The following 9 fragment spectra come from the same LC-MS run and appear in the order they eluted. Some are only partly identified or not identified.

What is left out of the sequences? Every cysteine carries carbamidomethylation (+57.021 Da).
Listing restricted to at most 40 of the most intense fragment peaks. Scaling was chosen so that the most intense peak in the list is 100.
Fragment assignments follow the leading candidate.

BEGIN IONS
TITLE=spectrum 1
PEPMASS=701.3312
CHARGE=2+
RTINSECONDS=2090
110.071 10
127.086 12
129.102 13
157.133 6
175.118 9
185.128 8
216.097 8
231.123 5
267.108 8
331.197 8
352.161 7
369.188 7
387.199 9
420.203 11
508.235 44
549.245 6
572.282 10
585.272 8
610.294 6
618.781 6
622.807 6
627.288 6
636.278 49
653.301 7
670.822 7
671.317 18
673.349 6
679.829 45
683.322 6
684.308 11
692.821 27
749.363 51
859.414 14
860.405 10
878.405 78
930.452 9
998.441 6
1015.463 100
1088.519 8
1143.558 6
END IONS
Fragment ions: -
Best hit: unknown

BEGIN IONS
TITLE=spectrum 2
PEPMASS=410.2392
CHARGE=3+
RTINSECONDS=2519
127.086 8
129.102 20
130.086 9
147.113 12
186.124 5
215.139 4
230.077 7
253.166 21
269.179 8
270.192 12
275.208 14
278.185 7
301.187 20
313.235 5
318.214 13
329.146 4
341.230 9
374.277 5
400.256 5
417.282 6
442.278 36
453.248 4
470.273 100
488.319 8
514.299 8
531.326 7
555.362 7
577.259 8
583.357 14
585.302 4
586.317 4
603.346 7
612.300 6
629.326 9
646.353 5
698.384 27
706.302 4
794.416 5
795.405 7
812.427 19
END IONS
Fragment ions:
147.113: y1 +K
318.214: y2 +K[Carbamyl]
417.282: y3 +V
531.326: y4 +N
646.353: y5 +D
270.192: b2 +LR
341.230: b3 +A
470.273: b4 +E
583.357: b5 +I
698.384: b6 +D
812.427: b7 +N
129.102: y1-H2O
130.086: y1-NH3
301.187: y2-NH3
400.256: y3-NH3
514.299: y4-NH3
629.326: y5-NH3
253.166: b2-NH3
127.086: b2-NH3++
453.248: b4-NH3
794.416: b7-H2O
795.405: b7-NH3
313.235: a3
442.278: a4
555.362: a5
230.077: int DN
329.146: int DNV
Best hit: LRAEIDNVK[Carbamyl]K (confidence 90%)
Mods: carbamylation on K9
Precursor mass error: +1.8 ppm
Explained intensity: 82%
Backbone bonds with an ion: 8 of 9

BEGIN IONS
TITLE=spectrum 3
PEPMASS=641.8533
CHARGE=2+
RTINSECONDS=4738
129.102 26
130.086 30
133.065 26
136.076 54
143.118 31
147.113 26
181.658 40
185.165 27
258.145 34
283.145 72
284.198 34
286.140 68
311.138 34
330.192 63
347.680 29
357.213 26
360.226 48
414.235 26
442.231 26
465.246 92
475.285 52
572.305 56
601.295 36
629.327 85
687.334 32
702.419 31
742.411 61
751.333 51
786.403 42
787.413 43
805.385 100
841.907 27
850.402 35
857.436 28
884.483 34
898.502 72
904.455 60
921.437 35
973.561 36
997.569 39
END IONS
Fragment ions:
147.113: y1 +K
601.295: y7
414.235: y9++ +LL
884.483: y10 +G
997.569: y11 +I
286.140: b3 +GEV
129.102: y1-H2O
130.086: y1-NH3
258.145: a3
Best hit: GEVIGLLGPN[Deamidated]GAGK (confidence 70%); alternatively something unlisted (confidence 30%)

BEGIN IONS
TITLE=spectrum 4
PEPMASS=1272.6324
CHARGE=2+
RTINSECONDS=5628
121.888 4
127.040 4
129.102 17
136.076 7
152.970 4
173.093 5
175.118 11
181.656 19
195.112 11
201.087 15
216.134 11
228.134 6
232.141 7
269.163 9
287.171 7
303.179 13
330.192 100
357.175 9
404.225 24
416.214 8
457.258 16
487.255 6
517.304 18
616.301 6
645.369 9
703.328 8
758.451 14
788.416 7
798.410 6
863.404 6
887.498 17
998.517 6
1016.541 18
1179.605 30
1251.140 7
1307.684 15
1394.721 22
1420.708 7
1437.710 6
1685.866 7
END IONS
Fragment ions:
175.118: y1 +R
232.141: y2 +G
303.179: y3 +A
404.225: y4 +T
517.304: y5 +I
645.369: y6 +Q
758.451: y7 +L
887.498: y8 +E
1016.541: y9 +Q[Deamidated]
1179.605: y10 +Y
1307.684: y11 +K
216.134: b2 +SK
998.517: y9-H2O
136.076: imm Y
Best hit: SKDEAEALYQTKYQ[Deamidated]ELQITAGR picked at isotope +1 (confidence 90%)
Mods: deamidation on Q14
Explained intensity: 38%
Backbone bonds with an ion: 12 of 21

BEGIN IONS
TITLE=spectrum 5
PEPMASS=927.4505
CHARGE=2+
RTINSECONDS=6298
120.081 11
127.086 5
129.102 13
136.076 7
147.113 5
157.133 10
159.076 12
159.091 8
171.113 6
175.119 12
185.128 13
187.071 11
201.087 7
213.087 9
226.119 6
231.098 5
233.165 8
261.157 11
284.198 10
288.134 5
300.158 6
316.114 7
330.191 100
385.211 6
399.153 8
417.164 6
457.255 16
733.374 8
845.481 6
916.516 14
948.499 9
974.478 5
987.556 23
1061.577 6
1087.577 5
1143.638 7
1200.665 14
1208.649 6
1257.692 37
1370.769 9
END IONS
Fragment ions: -
Best hit: unknown

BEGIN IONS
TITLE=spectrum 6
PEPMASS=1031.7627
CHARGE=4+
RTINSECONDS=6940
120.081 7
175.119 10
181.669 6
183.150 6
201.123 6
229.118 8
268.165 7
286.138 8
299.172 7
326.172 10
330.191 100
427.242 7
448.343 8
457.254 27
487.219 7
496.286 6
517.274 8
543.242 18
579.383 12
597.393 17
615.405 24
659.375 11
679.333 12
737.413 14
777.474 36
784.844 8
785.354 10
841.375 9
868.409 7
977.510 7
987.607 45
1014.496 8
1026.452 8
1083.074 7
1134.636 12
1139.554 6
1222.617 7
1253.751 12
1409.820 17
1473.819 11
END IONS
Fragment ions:
175.119: y1 +R
777.474: y7
987.607: y9 +PL
1134.636: y10 +M[Oxidation]
1473.819: y13 +PEL
737.413: y13++
229.118: b2 +VE
286.138: b3 +G
543.242: b6 +AAD
868.409: b9 +PLD
1409.820: y13-CH4SO
201.123: a2
299.172: int QGL
326.172: int DPL
487.219: int PELM[Oxidation]
120.081: imm F
Best hit: VEGAADPLDSQGAGDQGLMFGYAINATPELM[Oxidation]PLPIALAHR picked at isotope +1 (confidence 50%); alternatively VEGAADPLDSQGAGDQGLMFGYAIN[Deamidated]ATPELM[Oxidation]PLPIALAHR (confidence 10%); alternatively something unlisted (confidence 40%)
Either deamidation, or the instrument picked a heavier isotope.

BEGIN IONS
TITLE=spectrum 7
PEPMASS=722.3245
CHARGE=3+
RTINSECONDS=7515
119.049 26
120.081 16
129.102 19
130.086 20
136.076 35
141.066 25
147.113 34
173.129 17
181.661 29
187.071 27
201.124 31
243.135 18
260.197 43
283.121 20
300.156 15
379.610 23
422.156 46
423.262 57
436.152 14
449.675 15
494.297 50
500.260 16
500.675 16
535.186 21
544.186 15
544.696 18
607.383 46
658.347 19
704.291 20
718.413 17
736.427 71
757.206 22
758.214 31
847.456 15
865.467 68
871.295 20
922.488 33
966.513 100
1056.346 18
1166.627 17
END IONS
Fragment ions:
147.113: y1 +K
260.197: y2 +L
423.262: y3 +Y
494.297: y4 +A
607.383: y5 +L
736.427: y6 +E
865.467: y7 +E
966.513: y8 +T
1166.627: y10 +SL
187.071: b2 +AD
300.156: b3 +L
757.206: b6 +E[Cation:Fe]M[Oxidation]Q
129.102: y1-H2O
130.086: y1-NH3
718.413: y6-H2O
847.456: y7-H2O
173.129: int SL-CO
201.124: int SL
243.135: int IE
136.076: imm Y
Best hit: ADLEM[Oxidation]QIESLTEELAYLK with an iron(III) ion in place of three protons (+52.911 Da) (unlocalised) (confidence 90%)

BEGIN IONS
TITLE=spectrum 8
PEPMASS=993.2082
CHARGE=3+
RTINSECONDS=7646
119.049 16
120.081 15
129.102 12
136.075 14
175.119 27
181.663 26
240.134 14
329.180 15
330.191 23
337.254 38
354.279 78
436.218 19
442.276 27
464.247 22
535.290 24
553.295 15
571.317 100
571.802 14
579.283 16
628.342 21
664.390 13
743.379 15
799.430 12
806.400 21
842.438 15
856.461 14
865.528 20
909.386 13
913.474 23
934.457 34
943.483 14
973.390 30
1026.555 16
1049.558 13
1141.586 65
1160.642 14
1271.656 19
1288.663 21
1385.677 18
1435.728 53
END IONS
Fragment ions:
175.119: y1 +R
799.430: y7
856.461: y8 +G
943.483: y9 +S
1141.586: y11 +PT
1385.677: y13 +DE
806.400: y15++ +IL
329.180: b4
571.317: b6 +LE
240.134: b3-H2O
553.295: b6-H2O
Best hit: ASVALELLTGPSLLILDEPTSGLDPALDR picked at isotope +1 (confidence 90%)
Mods: none
Explained intensity: 32%
Backbone bonds with an ion: 9 of 28

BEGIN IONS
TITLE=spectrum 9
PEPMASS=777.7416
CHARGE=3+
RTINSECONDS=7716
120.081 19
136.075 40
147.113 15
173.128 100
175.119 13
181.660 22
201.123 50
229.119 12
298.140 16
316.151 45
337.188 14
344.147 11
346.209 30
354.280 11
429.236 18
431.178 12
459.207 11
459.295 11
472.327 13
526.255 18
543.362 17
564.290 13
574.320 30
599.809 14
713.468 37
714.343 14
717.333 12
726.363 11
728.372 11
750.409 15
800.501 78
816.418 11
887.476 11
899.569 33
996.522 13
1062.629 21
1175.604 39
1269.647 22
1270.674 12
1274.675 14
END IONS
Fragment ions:
147.113: y1 +K
346.209: y3 +AQ
459.295: y4 +I
574.320: y5 +D
1175.604: y10
1274.675: y11 +V
201.123: b2 +SL
316.151: b3 +D
429.236: b4 +L
298.140: b3-H2O
526.255: b5-H2O
726.363: b7-H2O
173.128: a2
229.119: int LD
344.147: int DLD
431.178: int DLDS
136.075: imm Y
Best hit: SLDLDSIIAEVKAQYE[Dehydrated]DIAQK (confidence 35%); alternatively something unlisted (confidence 65%)

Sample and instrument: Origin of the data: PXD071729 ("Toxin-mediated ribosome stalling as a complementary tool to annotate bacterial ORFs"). Source species: Mycobacterium tuberculosis H37Rv. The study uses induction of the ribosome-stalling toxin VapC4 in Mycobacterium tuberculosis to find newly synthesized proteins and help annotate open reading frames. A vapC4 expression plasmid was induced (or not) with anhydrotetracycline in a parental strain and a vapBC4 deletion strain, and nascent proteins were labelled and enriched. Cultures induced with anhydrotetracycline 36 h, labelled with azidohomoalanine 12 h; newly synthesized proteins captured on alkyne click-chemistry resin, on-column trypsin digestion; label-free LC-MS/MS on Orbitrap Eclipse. enzyme=trypsin. Data were collected on Orbitrap Eclipse.